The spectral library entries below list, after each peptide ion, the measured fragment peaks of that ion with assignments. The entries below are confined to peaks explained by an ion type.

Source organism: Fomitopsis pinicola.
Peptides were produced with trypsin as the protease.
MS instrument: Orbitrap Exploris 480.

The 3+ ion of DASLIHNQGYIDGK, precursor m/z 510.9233
129.102 (585) [y1-18]
130.086 (157) [y1-17]
136.076 (253) [imm. Y]
147.114 (124) [y1]
159.077 (1000) [a2]
173.129 (250) [int(SL-28)]
187.072 (351) [b2]
201.125 (122) [int(SL)]
204.134 (514) [y2]
251.150 (113) [int(IH)]
319.163 (214) [y3]
432.250 (146) [y4]
516.249 (196) [y9^2+]
894.426 (163) [y8]
Reliability: 0.99

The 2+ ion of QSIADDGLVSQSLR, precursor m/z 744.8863
157.134 (204) [int(IA-28)]
185.129 (329) [int(IA)]
198.087 (396) [b2-18]
311.173 (318) [b3-18]
590.328 (421) [y5]
670.279 (195) [b7-17]
689.395 (314) [y6]
735.878 (631) [precursor-18^2+]
859.507 (613) [y8]
974.541 (269) [y9]
1071.553 (205) [y10-18]
1089.549 (725) [y10]
1160.586 (1000) [y11]
1273.678 (317) [y12]
Reliability: 0.99

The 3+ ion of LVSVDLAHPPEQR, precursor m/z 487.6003
175.120 (139) [y1]
185.165 (863) [a2]
213.159 (124) [b2]
302.135 (220) [int(SVD)]
303.177 (131) [y2]
313.666 (174) [y5^2+]
382.195 (145) [y6^2+]
624.820 (296) [y11^2+]
626.324 (1000) [y5]
834.423 (127) [y7]
Reliability: 0.99

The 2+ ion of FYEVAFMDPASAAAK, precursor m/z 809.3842
120.081 (510) [imm. F]
129.102 (215) [y1-18]
136.076 (696) [imm. Y]
283.145 (1000) [a2]
311.140 (497) [b2]
440.180 (555) [b3]
615.348 (777) [y7]
730.366 (210) [y8]
861.429 (211) [y9]
1008.489 (335) [y10]
1079.521 (512) [y11]
Reliability: 0.99

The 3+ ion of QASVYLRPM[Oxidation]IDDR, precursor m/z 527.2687
136.075 (264) [imm. Y]
158.094 (62) [y1-17]
172.109 (177) [a2]
175.119 (620) [y1]
182.093 (225) [b2-18]
183.077 (81) [b2-17]
200.104 (126) [b2]
290.146 (1000) [y2]
368.189 (88) [b4-18]
381.678 (63) [y6^2+]
459.726 (81) [y7^2+]
484.271 (126) [y8-64^2+]
516.268 (218) [y8^2+]
521.267 (192) [precursor-18^3+]
521.601 (207) [precursor-17^3+]
565.802 (502) [y9-64^2+]
597.798 (565) [y9^2+]
615.332 (99) [y10-64^2+]
647.337 (131) [y10^2+]
658.848 (475) [y11-64^2+]
690.853 (220) [y11^2+]
698.351 (142) [y6-64]
762.341 (93) [y6]
Reliability: 0.99

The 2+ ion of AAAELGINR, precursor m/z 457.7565
143.082 (1000) [b2]
158.092 (119) [y1-17]
175.118 (505) [y1]
214.118 (307) [b3]
343.162 (149) [b4]
402.242 (130) [y3]
572.351 (816) [y5]
701.398 (563) [y6]
772.429 (619) [y7]
Reliability: 0.99